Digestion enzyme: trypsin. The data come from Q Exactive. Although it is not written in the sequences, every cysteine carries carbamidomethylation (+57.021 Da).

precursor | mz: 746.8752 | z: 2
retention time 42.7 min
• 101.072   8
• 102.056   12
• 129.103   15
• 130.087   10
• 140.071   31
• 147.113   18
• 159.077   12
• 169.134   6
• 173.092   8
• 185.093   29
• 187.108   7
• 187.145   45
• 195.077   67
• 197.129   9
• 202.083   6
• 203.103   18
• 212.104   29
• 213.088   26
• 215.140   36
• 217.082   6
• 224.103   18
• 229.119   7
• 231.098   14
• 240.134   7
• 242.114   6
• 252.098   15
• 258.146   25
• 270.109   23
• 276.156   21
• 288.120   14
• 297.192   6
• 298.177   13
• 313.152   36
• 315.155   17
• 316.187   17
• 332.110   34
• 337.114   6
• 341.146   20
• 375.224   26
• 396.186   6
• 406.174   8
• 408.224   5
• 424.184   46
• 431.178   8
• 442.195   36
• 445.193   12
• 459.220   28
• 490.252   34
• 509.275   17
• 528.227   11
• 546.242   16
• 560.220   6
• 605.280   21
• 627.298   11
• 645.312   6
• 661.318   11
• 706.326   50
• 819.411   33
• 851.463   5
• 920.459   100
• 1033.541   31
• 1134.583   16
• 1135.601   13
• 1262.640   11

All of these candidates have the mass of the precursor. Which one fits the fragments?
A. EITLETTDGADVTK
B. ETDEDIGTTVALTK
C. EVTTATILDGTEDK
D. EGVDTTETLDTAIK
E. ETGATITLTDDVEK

Answer: E

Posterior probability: 0.99
Identified fragments:
mz,ion
102.056,a1
129.103,y1-H2O
130.087,y1-NH3
147.113,y1
159.077,internal-TG
173.092,internal-AT
187.145,internal-TI-CO
197.129,internal-TI-H2O
203.103,a2
213.088,b2-H2O
215.140,internal-TI
217.082,internal-TD
229.119,internal-VE
231.098,b2
258.146,y2-H2O
270.109,b3-H2O
276.156,y2
288.120,b3
298.177,internal-TIT-H2O
316.187,internal-TIT
332.110,internal-TDD
341.146,b4-H2O
375.224,y3
431.178,internal-TDDV
442.195,b5-H2O
445.193,internal-LTDD
490.252,y4
605.280,y5
706.326,y6
819.411,y7
920.459,y8
1033.541,y9
1134.583,y10
1262.640,y12